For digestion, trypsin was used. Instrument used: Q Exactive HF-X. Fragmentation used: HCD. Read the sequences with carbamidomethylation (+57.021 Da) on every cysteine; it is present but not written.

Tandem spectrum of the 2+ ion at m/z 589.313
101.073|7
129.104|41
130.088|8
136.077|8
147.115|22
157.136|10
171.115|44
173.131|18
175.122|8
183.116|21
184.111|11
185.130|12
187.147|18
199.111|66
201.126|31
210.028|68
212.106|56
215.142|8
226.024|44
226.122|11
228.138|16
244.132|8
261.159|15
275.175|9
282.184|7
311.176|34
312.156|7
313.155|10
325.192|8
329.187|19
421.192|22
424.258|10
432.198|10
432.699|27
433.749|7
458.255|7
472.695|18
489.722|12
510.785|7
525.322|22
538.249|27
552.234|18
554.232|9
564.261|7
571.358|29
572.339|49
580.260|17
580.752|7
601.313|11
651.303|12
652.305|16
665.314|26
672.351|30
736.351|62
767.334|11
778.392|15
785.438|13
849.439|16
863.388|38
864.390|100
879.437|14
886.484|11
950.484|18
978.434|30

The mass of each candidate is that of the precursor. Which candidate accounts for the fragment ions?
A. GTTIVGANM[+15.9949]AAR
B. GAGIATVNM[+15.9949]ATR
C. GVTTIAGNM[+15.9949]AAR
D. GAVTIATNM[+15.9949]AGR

Option D.

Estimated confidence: near certain
Peak annotations:
y7 736.351
b4-H2O 311.176
y7-CH4SO 672.351
y6 665.314
b4 329.187
y9 950.484
b3 228.138
y8 849.439
y8-CH4SO 785.438
y9-CH4SO 886.484
y6-CH4SO 601.313
b5-H2O 424.258
y1 175.122
y5 564.261
a2 101.073
Probably mixed in: TPNPDVMCNK [z=2] - y1 147.115, b2 199.111, y2 261.159, b3 313.155, y3 421.192, y4 552.234, y5 651.303, y7 863.388